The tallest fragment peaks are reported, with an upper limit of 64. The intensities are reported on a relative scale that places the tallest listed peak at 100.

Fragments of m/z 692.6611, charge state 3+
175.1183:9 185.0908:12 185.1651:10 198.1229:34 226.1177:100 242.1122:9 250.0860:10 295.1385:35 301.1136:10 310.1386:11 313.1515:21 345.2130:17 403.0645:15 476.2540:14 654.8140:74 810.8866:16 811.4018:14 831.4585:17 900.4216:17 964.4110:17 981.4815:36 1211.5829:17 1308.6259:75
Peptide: ETPQPSQPPDVSAHEMPTK (prob. 90%)
PTMs: none
Formula: C88H138N24O32S
Error: -0.7 ppm
Explained intensity: 78%
Backbone bonds with an ion: 5 of 18
Residues the ladder does not order: E1-Q4, P5-Q7, P8-V11, S12-E15, P17-K19
What each peak is:
175.1183 9 n/a
185.0908 12 int PS
185.1651 10 n/a
198.1229 34 int PQ-CO
226.1177 100 int PQ
242.1122 9 n/a
250.0860 10 n/a
295.1385 35 int QPS-H2O
301.1136 10 n/a
310.1386 11 b3-H2O
313.1515 21 int QPS
345.2130 17 y3
403.0645 15 n/a
476.2540 14 y4
654.8140 74 y12++
810.8866 16 y15++
811.4018 14 n/a
831.4585 17 n/a
900.4216 17 y8
964.4110 17 n/a
981.4815 36 y9-H2O
1211.5829 17 n/a
1308.6259 75 y12

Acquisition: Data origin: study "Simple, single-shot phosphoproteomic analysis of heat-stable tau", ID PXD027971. Species in the dataset: Macaca mulatta and Rattus norvegicus. Recorded for this sample: material: dorsolateral prefrontal cortex; time: 7 years of age; age group: young; extract: heat-stable fraction, total lysate (unenriched). Peptides were generated by digestion with trypsin. MS used: Q Exactive.